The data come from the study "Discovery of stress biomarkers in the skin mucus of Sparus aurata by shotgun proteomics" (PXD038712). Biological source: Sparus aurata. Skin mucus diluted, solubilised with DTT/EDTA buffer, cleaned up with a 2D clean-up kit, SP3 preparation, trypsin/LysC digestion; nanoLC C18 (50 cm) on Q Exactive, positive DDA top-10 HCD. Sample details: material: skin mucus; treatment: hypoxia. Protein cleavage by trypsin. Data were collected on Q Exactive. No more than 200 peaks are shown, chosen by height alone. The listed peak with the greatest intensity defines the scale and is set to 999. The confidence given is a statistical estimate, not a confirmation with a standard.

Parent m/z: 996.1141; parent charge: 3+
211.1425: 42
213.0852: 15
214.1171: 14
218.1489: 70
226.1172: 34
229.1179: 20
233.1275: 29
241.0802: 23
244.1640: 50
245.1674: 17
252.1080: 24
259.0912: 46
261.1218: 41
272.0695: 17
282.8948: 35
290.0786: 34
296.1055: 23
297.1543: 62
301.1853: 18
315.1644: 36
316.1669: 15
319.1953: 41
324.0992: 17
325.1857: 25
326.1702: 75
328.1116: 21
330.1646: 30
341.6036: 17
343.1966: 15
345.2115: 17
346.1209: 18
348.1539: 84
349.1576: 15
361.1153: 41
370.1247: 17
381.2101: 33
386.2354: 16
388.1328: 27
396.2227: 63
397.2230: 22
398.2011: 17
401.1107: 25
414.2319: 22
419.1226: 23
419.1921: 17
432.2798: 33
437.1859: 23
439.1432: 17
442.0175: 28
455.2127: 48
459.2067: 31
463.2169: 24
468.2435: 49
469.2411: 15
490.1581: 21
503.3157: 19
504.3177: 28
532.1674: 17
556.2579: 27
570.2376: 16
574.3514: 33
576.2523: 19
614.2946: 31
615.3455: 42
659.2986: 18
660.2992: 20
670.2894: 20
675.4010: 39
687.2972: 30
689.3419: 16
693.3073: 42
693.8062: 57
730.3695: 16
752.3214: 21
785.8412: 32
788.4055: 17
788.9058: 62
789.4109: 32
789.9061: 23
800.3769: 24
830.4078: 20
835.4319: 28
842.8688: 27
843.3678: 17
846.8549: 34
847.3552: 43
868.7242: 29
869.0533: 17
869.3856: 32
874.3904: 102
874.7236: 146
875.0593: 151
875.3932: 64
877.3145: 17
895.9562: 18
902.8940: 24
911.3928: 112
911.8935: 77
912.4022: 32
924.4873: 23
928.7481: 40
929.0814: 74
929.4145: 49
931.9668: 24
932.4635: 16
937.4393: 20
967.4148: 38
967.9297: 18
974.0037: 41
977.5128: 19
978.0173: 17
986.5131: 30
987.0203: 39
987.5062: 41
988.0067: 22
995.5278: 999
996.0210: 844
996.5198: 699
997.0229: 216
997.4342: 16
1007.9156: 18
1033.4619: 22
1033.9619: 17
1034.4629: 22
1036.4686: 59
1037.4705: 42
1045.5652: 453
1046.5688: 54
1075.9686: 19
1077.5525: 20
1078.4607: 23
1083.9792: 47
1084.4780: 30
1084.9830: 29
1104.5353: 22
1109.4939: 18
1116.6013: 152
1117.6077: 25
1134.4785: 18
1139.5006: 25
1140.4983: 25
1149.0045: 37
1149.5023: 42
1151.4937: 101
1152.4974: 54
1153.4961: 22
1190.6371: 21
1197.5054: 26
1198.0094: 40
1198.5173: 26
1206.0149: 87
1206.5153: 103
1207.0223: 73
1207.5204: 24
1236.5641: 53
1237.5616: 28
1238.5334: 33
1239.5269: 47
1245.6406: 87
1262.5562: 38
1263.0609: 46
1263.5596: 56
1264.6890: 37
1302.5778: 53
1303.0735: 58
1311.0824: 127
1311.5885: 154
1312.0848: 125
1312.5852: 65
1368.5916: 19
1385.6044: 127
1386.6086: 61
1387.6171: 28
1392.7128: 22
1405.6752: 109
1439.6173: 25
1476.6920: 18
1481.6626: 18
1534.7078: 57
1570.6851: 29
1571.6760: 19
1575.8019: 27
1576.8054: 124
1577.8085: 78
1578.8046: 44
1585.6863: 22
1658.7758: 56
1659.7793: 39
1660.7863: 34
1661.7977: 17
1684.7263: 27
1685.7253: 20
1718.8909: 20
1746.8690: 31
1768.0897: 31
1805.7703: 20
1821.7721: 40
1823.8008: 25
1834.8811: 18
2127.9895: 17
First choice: TTYPIDETMIHNGQPHDSNFGYSYAK, 99%
Mods: none | Explained intensity: 32% | Bond coverage: 16 of 25 | Order not fixed by the main ion series: D6-E7, G13-Q14, P15-H16, S18-Y22, A25-K26
Marked peaks:
218.1489 y(2)
381.2101 y(3)
468.2435 y(4)
1036.4686 y(9)
1151.4937 y(10)
576.2523 y(10)²⁺
1385.6044 y(12)
693.3073 y(12)²⁺
1570.6851 y(14)
785.8412 y(14)²⁺
1684.7263 y(15)
842.8688 y(15)²⁺
1821.7721 y(16)
911.3928 y(16)²⁺
967.9297 y(17)²⁺
1033.4619 y(18)²⁺
1083.9792 y(19)²⁺
1206.0149 y(21)²⁺
1262.5562 y(22)²⁺
1311.0824 y(23)²⁺
874.3904 y(23)³⁺
928.7481 y(24)³⁺
463.2169 b(4)
1134.4785 y(10)-NH3
1139.5006 y(20)-H2O²⁺
1197.5054 y(21)-NH3²⁺
348.1539 b(3)-H2O
967.4148 b(17)-NH3²⁺
326.1702 int PID
328.1116 int DET-H2O
346.1209 int DET
437.1859 int HNGQ
455.2127 int PIDE
556.2579 int PIDET
687.2972 int PIDETM
349.1576 b(3)-H2O 13C
693.8062 y(12)²⁺ 13C
843.3678 y(15)²⁺ 13C
874.7236 y(23)³⁺ 13C
875.0593 y(23)³⁺ 13C2
875.3932 y(23)³⁺ 13C3
911.8935 y(16)²⁺ 13C
912.4022 y(16)²⁺ 13C2
929.0814 y(24)³⁺ 13C
929.4145 y(24)³⁺ 13C2
1033.9619 y(18)²⁺ 13C
1034.4629 y(18)²⁺ 13C2
1037.4705 y(9) 13C
1084.4780 y(19)²⁺ 13C
1084.9830 y(19)²⁺ 13C2
1152.4974 y(10) 13C
1153.4961 y(10) 13C2
1198.0094 y(21)-NH3²⁺ 13C
1198.5173 y(21)-NH3²⁺ 13C2
1206.5153 y(21)²⁺ 13C
1207.0223 y(21)²⁺ 13C2
1207.5204 y(21)²⁺ 13C3
1263.0609 y(22)²⁺ 13C
1263.5596 y(22)²⁺ 13C2
1311.5885 y(23)²⁺ 13C
1312.0848 y(23)²⁺ 13C2
1312.5852 y(23)²⁺ 13C3
1386.6086 y(12) 13C
1387.6171 y(12) 13C2
1571.6760 y(14) 13C
1685.7253 y(15) 13C
Probably co-isolated: SLEEEC(+57.02)EAPLC(+57.02)TAALTAK, 2+, precursor 996.96. Ions: y(3) 319.1953, b(3) 330.1646, y(4) 432.2798, b(4) 459.2067, y(5) 503.3157, y(6) 574.3514, y(7) 675.4010, y(8) 835.4319, b(7) 877.3145, y(10) 1045.5652, y(11) 1116.6013, y(12) 1245.6406, y(13) 1405.6752, y(14) 1534.7078